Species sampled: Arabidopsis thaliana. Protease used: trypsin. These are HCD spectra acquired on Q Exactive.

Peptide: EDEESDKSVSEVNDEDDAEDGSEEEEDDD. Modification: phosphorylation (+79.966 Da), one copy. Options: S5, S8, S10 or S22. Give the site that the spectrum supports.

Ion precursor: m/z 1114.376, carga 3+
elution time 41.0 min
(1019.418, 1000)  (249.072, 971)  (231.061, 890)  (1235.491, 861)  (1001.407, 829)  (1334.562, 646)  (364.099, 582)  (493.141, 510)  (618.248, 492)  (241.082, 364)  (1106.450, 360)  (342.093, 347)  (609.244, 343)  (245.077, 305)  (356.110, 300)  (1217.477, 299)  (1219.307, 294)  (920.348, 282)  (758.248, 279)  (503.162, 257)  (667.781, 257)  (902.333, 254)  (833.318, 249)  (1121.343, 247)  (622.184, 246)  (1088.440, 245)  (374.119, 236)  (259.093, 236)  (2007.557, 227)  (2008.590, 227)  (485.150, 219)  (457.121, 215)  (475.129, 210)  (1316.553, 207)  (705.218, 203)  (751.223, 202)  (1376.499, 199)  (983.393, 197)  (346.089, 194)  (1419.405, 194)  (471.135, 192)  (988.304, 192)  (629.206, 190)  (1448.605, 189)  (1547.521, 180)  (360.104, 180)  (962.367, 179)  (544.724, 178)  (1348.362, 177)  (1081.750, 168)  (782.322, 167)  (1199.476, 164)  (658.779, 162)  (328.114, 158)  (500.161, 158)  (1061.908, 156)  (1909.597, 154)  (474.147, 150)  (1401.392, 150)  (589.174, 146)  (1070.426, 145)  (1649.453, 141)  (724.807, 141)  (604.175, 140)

Modified at S22: EDEESDKSVSEVNDEDDAEDGS(ph)EEEEDDD. Take b11++ at 618.248, b11 at 1235.491 and b12 at 1334.562: this evidence fits S22 and not S10. Evidence: b9 at 1019.418, b11 at 1235.491 and b12 at 1334.562. Fits S22. Does not fit S8. A fit to b9 at 1019.418, b11 at 1235.491 and b12 at 1334.562 is obtained with S22 and not with S5.

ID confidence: confident
Assignments: 1019.418 = b9, 249.072 = y2, 231.061 = y2-H2O, 1235.491 = b11, 1001.407 = b9-H2O, 1334.562 = b12, 364.099 = y3, 493.141 = y4, 618.248 = b11++, 241.082 = internal EE-H2O, 1106.450 = b10, 342.093 = internal DED-H2O, 609.244 = b11-H2O++, 245.077 = b2, 356.110 = b3-H2O, 1217.477 = b11-H2O, 1219.307 = y10, 920.348 = b8, 503.162 = b4, 667.781 = b12++, 902.333 = b8-H2O, 833.318 = b7, 1121.343 = y10-H3PO4, 622.184 = y5, 1088.440 = b10-H2O, 374.119 = b3, 259.093 = internal EE, 2007.557 = y17, 485.150 = b4-H2O, 475.129 = y4-H2O, 1316.553 = b12-H2O, 705.218 = b6, 751.223 = y6, 346.089 = y3-H2O, 1419.405 = y12, 1448.605 = b13, 360.104 = internal DED, 544.724 = b10-H2O++, 1348.362 = y11, 782.322 = b14++, 658.779 = b12-H2O++, 1061.908 = b19++, 1909.597 = y17-H3PO4, 474.147 = internal NDED, 1401.392 = y12-H2O, 1649.453 = y14, 724.807 = b13++, 604.175 = y5-H2O